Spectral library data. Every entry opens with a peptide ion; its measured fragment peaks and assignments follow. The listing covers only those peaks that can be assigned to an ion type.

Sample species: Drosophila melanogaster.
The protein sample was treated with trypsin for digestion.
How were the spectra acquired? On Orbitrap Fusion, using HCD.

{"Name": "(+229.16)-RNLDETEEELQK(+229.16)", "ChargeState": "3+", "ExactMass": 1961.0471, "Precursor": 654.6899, "mass_to_charge": [230.169,231.097,250.660,259.092,364.716,376.275,429.237,479.760,483.287,487.306,504.333,544.282,608.803,609.304,617.417,673.324,673.825,711.397,728.421,746.460,840.439,857.467,875.502,1087.557,1216.601,1217.604,1317.646,1318.649,1345.641,1346.643], "ab": [557,133,120,110,999,815,260,133,153,377,838,373,407,412,478,291,365,286,307,247,168,128,155,134,115,122,128,137,124,162], "assignment": ["whole tag","ET internal","b2²⁺","EE internal","b4²⁺","y1","b5²⁺","b6²⁺","b2-NH3","y2-NH3","y2","b7²⁺","b8²⁺","y8-NH3²⁺","y3","b9²⁺","b9²⁺ M+1","b4-NH3","b4","y4","b5-NH3","b5","y5","b7","b8","y8-NH3","a9","a9 M+1","b9","b9 M+1"]}
Confidence: 0.99

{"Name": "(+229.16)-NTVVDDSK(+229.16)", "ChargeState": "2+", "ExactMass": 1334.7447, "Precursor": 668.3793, "mass_to_charge": [230.169,316.217,344.212,376.275,417.266,445.260,463.307,516.334,544.329,578.334,643.397,693.361,758.423,792.429,873.450,891.499,992.545], "ab": [999,149,276,176,185,450,728,142,383,359,184,274,278,295,420,142,123], "assignment": ["whole tag","a1","b1","y1","a2","b2","y2","a3","b3","y3","b4","y4","b5","y5","b6","y6","y7"]}
Confidence: 0.99

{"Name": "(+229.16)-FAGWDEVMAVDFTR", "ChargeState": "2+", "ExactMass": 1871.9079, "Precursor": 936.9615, "mass_to_charge": [120.081,175.119,230.170,259.140,349.244,377.238,423.236,448.277,505.295,806.405,1034.518,1067.517,1425.650], "ab": [230,268,999,145,248,370,641,176,204,348,207,248,262], "assignment": ["Imm-F","y1","whole tag","y2-NH3","a1","b1","y3","b2","b3","b5","b7","y9","y12"]}
Confidence: 0.99

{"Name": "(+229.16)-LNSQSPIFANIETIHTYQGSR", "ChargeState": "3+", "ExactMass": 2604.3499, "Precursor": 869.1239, "mass_to_charge": [110.071,120.081,175.119,183.149,200.139,211.144,219.113,228.134,230.169,319.173,333.156,415.698,457.296,544.330,610.294,672.388,711.341,731.424,741.407,759.419,848.400,941.562,961.485,969.556,1062.532,1116.623,1173.564,1191.576,1301.698,1304.662,1418.702,1489.729,1636.796], "ab": [350,763,220,170,98,150,92,105,292,89,137,166,89,102,159,433,377,174,451,999,584,176,160,804,270,173,97,368,120,157,180,156,85], "assignment": ["Imm-H","Imm-F","y1","PI-CO internal","NI-CO internal","PI internal","FA internal","NI internal","whole tag","y3","FAN internal","y7-H2O²⁺","b2","b3","y5","b4","y6","a5","b5-H2O","b5","y7","a7","y8","b7","y9","b8","y10-H2O","y10","b10","y11","y12","y13","y14"]}
Confidence: 0.99

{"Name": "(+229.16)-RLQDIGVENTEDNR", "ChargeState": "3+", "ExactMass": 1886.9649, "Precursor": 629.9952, "mass_to_charge": [175.119,230.170,272.135,289.161,371.724,404.188,456.777,482.329,725.413,742.440,748.319,877.364,895.519,912.544,1033.454], "ab": [332,789,204,999,788,120,234,111,288,145,170,163,110,130,122], "assignment": ["y1","whole tag","y2-NH3","y2","b4²⁺","y3","b6²⁺","b2-NH3","b4-NH3","b4","y6","y7","b6-NH3","b6","y9"]}
Confidence: 0.99

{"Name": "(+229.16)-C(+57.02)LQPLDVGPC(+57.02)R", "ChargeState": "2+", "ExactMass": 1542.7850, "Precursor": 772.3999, "mass_to_charge": [175.119,230.170,318.122,326.171,390.201,415.174,472.196,489.223,503.284,588.292,631.344,913.455,956.505], "ab": [403,763,104,137,312,262,145,106,146,999,446,181,406], "assignment": ["y1","whole tag","y2-NH3","PLD internal","b1","y3-NH3","y4-NH3","y4","b2","y5","b3","y8","b6"]}
Confidence: 0.99